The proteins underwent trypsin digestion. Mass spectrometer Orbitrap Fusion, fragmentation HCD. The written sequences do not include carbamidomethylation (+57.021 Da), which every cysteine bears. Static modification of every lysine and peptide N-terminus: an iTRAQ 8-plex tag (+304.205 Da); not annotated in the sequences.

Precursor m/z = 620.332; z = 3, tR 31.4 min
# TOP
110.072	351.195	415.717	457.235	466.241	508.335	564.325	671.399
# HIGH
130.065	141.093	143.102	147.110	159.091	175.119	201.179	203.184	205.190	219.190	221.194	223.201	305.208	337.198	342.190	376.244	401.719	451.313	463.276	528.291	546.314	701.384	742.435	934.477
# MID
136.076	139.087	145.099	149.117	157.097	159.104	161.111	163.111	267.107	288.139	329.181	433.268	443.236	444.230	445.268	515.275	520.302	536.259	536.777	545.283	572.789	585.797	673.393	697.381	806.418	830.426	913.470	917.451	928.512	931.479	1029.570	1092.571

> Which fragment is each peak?
m/z 451.313: y(1)+ +K
m/z 508.335: y(2)+ +G
m/z 671.399: y(3)+ +Y
m/z 742.435: y(4)+ +A
m/z 928.512: y(5)+ +W
m/z 1029.570: y(6)+ +T
m/z 376.244: b(1)+ +A
m/z 463.276: b(2)+ +S
m/z 564.325: b(3)+ +T
m/z 701.384: b(4)+ +H
m/z 351.195: b(4)++
m/z 830.426: b(5)+ +E
m/z 415.717: b(5)++
m/z 931.479: b(6)+ +T
m/z 466.241: b(6)++
m/z 445.268: b(2)-H2O+
m/z 546.314: b(3)-H2O+
m/z 342.190: b(4)-H2O++
m/z 913.470: b(6)-H2O+
m/z 457.235: b(6)-H2O++
m/z 585.797: b(8)-H2O++
m/z 673.393: a(4)+
m/z 267.107: int. HE
m/z 110.072: imm H
m/z 136.076: imm Y
m/z 159.091: imm W

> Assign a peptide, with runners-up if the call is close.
{"ASTHETWAYGK": "99%"}